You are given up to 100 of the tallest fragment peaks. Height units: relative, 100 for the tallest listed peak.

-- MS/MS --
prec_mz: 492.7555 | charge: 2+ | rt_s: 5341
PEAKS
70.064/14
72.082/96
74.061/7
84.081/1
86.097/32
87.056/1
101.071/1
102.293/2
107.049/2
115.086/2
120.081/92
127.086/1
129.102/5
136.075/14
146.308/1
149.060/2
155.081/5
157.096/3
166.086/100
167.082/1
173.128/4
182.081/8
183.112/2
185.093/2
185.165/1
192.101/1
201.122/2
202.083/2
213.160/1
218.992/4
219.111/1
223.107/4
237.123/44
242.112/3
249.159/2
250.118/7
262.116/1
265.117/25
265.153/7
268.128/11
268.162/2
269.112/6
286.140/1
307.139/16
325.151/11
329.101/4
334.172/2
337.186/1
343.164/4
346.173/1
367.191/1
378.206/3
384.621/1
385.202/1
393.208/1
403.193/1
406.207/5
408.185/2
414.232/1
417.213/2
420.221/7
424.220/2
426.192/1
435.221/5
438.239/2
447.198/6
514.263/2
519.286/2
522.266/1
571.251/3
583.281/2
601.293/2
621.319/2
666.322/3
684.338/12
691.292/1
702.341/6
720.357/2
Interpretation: TYIGPSTVF (prob. 98%)
Mods: none
Calculated monoisotopic mass: 983.4964 Da
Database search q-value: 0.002
Protein: Protein HIRA (HIRA, P54198)
Position in protein: 101-109
Taxon: Homo sapiens
Fragment matches:
* 70.064 = immonium P
* 72.082 = immonium V
* 74.061 = a1
* 86.097 = immonium L/I
* 120.081 = immonium F
* 127.086 = int(GP-CO)
* 136.075 = immonium Y
* 155.081 = int(GP)
* 157.096 = int(PS-CO)
* 166.086 = y1
* 167.082 = int(PS-H2O)
* 173.128 = int(TV-CO)
* 183.112 = int(TV-H2O)
* 185.093 = int(PS)
* 201.122 = int(TV)
* 237.123 = a2
* 242.112 = int(GPS)
* 265.117 = b2
* 265.153 = y2
* 268.128 = int(PST-H2O)
* 286.140 = int(PST)
* 378.206 = b3
* 417.213 = b4-H2O
* 435.221 = b4
* 514.263 = b5-H2O
* 601.293 = b6-H2O
* 702.341 = b7-H2O
* 720.357 = b7

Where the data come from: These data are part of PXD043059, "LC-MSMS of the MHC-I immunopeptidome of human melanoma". Sample: Homo sapiens. Experimental condition: extract: MHC class I immunoprecipitated peptides. Peptides analyzed as is, no protease digest. Spectrometer: orbitrap.